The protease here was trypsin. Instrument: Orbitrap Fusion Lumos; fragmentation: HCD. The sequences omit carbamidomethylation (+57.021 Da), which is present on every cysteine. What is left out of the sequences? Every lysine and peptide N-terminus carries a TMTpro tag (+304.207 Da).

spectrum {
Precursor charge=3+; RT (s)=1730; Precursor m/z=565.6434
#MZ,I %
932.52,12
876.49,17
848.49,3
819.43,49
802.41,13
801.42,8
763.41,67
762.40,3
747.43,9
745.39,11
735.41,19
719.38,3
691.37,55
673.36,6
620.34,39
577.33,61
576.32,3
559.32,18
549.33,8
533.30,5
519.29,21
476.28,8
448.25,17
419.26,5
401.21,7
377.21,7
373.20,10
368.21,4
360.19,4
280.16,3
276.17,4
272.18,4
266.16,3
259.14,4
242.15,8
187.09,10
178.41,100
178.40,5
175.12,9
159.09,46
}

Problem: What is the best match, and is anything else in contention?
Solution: NGTWLQATAATTR, high

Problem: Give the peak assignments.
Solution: 763.41 [b4]; 577.33 [b3]; 691.37 [y7]; 819.43 [y8]; 159.09 [imm W]; 620.34 [y6]; 519.29 [y5]; 735.41 [a4]; 559.32 [b3-H2O]; 448.25 [y4]; 876.49 [b5]; 802.41 [y8-NH3]; 932.52 [y9]; 745.39 [b4-H2O]; 175.12 [y1]; 242.15 [internal-LQ]; 476.28 [b2]; 801.42 [y8-H2O]; 549.33 [a3]; 401.21 [y8-H2O^2+]; 377.21 [y3]; 673.36 [y7-H2O]; 419.26 [b1]; 276.17 [y2]; 259.14 [y2-NH3]; 360.19 [y3-NH3]; 848.49 [a5]

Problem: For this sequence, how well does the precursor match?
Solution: The mass error is +0.7 ppm, as the calculated m/z is 565.6430.